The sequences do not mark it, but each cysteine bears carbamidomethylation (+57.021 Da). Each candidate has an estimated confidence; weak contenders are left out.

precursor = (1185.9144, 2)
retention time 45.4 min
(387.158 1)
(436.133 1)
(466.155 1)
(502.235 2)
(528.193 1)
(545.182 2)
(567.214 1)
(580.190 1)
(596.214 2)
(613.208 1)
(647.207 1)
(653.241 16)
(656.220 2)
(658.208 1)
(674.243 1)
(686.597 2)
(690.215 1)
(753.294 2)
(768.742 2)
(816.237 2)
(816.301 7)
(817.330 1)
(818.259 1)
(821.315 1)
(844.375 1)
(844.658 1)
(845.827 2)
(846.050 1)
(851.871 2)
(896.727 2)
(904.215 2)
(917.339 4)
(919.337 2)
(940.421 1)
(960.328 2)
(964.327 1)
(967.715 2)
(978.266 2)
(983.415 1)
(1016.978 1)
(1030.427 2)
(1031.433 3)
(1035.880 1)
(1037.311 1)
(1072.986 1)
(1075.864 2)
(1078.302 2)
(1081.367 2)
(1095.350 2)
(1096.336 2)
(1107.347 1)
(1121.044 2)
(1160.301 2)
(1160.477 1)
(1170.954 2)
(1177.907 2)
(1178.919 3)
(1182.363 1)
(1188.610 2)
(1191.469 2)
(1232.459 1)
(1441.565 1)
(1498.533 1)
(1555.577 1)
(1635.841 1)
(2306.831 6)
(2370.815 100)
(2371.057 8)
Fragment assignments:
596.21 → y4
653.24 → y5 +G
816.30 → y6 +Y
917.34 → y7 +T
1030.43 → y8 +L
1555.58 → y12
1075.86 → y16^2+
656.22 → b5
816.24 → b6 +C
2370.82 → p
1031.43 → y8 iso1
Candidates:
#1 GYM(ox)CQCDYSCLTYGECCK - 0.90
Modified residues: oxidation on M3
Formula: C94H139N25O35S6
Calculated mass: 2369.8190 Da
Mass error: -2.0 ppm
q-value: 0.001
From protein: Proteoglycan 4b (prg4b, A0A8D0D7H1)
Order not fixed by the main ion series: G1-Y2, M3-Q5, D7-C10, E15-K18

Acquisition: Digested with trypsin. Instrument: timsTOF Pro.